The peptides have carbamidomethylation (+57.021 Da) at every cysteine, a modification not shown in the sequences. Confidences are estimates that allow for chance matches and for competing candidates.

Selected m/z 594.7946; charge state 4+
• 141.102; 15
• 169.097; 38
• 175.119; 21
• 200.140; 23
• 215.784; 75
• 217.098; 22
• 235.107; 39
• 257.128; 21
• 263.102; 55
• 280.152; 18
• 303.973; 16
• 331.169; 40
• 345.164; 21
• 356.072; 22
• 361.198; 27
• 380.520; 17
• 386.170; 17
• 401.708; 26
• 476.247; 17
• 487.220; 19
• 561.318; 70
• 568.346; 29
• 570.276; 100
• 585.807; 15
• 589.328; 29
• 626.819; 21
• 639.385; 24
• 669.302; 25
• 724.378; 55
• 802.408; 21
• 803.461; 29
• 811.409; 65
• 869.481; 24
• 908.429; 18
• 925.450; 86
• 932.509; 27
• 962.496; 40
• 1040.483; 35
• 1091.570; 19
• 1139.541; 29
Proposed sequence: AHSLMELSSPALPSGSPHLDSSR
Chance of being right: 60%
Peak assignments: {"570.276": "y11 2+", "811.409": "y7", "331.169": "y3-H2O", "1139.541": "y11", "669.302": "b6", "175.119": "y1", "626.819": "y12 2+", "380.520": "y11 3+"}
Likely also present: FDNSYSLWR/2 at m/z 594.28, with b2 263.102, y2 361.198, y4 561.318, y5 724.378, y7 925.450, y8 1040.483

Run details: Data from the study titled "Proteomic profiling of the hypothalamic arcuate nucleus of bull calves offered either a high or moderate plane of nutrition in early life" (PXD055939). The sample material stems from Bos taurus. The sample was digested using trypsin. Spectra were acquired by HCD fragmentation; the instrument was Q Exactive HF.